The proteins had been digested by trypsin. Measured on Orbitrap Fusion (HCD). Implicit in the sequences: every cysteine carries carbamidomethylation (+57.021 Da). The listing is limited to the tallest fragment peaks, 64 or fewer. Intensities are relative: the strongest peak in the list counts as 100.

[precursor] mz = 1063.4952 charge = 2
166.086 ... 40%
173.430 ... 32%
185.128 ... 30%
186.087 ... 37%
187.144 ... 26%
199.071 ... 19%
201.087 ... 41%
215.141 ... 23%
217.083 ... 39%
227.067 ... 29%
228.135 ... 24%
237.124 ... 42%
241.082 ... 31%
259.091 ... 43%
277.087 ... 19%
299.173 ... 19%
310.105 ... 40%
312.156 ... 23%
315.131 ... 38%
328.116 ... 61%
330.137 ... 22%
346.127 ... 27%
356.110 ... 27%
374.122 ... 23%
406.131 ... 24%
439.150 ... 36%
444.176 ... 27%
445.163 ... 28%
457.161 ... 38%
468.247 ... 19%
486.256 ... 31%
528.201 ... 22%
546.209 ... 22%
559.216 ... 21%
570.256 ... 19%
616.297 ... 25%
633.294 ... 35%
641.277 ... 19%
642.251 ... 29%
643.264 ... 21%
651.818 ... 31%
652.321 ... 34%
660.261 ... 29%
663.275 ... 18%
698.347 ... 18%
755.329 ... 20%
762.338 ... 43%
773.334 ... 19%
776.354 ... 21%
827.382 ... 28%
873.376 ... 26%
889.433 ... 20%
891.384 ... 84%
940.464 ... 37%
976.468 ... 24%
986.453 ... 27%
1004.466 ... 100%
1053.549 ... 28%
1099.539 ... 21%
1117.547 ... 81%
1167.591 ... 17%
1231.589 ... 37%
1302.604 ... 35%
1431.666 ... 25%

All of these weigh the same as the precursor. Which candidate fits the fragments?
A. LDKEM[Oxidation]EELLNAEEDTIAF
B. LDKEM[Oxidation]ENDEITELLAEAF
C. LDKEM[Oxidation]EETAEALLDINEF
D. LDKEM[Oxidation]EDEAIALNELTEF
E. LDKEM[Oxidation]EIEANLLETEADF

A fits best. Per candidate, the matched b and y ions number 12 for A, 5 for B, 5 for C, 4 for D and 7 for E.

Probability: 99%
Annotated peaks:
- y1 +F, 166.086
- y2 +A, 237.124
- b4, 486.256
- b5 +M[Oxidation], 633.294
- b6 +E, 762.338
- b7 +E, 891.384
- b8 +L, 1004.466
- b9 +L, 1117.547
- b10 +N, 1231.589
- b10(2+), 616.297
- b11(2+) +A, 651.818
- b12 +E, 1431.666
- b4-H2O, 468.247
- b7-CH4SO, 827.382
- b7-H2O, 873.376
- b8-CH4SO, 940.464
- b8-H2O, 986.453
- b9-CH4SO, 1053.549
- b9-H2O, 1099.539
- b10-CH4SO, 1167.591
- a8, 976.468
- LNA internal, 299.173
- NAE internal, 315.131
- EDT-H2O internal, 328.116
- EDT internal, 346.127
- EED-H2O internal, 356.110
- EED internal, 374.122
- EM[Oxidation]E internal, 406.131
- NAEE internal, 444.176
- b11(2+) 13C, 652.321